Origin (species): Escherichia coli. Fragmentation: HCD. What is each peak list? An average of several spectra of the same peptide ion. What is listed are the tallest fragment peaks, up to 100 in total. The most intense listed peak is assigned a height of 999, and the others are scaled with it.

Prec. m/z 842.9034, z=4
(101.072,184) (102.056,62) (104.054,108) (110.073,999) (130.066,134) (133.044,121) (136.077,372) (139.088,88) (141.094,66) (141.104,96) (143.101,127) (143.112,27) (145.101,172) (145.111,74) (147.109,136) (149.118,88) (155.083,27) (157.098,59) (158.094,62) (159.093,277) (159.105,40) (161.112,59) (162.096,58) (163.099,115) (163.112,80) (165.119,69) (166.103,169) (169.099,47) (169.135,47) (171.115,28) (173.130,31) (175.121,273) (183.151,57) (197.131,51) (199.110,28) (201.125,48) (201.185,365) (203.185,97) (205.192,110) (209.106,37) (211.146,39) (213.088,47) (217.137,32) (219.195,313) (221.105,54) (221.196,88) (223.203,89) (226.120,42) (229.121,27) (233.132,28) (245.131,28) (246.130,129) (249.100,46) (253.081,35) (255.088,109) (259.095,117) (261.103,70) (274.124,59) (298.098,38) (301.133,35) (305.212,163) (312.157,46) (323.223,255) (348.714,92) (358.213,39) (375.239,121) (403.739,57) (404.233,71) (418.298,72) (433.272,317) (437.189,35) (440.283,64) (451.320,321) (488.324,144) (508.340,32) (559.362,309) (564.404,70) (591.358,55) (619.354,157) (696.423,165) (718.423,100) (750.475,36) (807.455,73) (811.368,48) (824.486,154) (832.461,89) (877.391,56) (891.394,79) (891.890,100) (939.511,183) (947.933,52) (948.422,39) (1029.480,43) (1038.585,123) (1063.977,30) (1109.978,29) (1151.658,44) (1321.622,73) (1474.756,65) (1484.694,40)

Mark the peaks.
- 110.073: imm. H
- 136.077: imm. Y
- 433.272: b1
- 559.362: y5
- 159.093: imm. W
- 175.121: y1
- 101.072: imm. Q
- 939.511: y8
- 696.423: y6
- 305.212: tag ion
- 619.354: b2
- 824.486: y7
- 488.324: y4
- 246.130: C[Carbamidomethyl]I-CO internal
- 1038.585: y9
- 133.044: imm. C(cam)
- 375.239: y3
- 104.054: imm. M
- 718.423: b3
- 891.890: b11++ M+1
- 348.714: y6++
- 832.461: b4
- 891.394: b11++
- 807.455: y7-NH3
- 1321.622: b8
- 404.233: y7-NH3++
- 1474.756: y12
- 158.094: y1-NH3
- 274.124: C[Carbamidomethyl]I internal
- 403.739: y7-H2O++
- 591.358: a2
- 947.933: b12++
- 811.368: b10++
- 201.125: TV internal
- 1151.658: y10
- 1029.480: b13++
- 1484.694: b9
- 948.422: b12++ M+1
- 358.213: y3-NH3
- 298.098: HC[Carbamidomethyl] internal
- 209.106: HA internal
- 301.133: YH internal
- 437.189: C[Carbamidomethyl]IY internal
- 173.130: TV-CO internal

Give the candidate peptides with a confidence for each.
1. [iTRAQ8plex]-QWVNMQDDYHC[Carbamidomethyl]IYC[Carbamidomethyl]IVDQHAITVR (confidence 99%)

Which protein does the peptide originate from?
Tryptophan--tRNA ligase (trpS, P00954), residues 27 to 50.

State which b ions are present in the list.
b1, b2, b3, b4, b8, b9, b10, b11, b12 and b13.

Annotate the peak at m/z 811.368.
m/z 811.368: b10++, the first 10 residues (QWVNMQDDYH), charge 2+.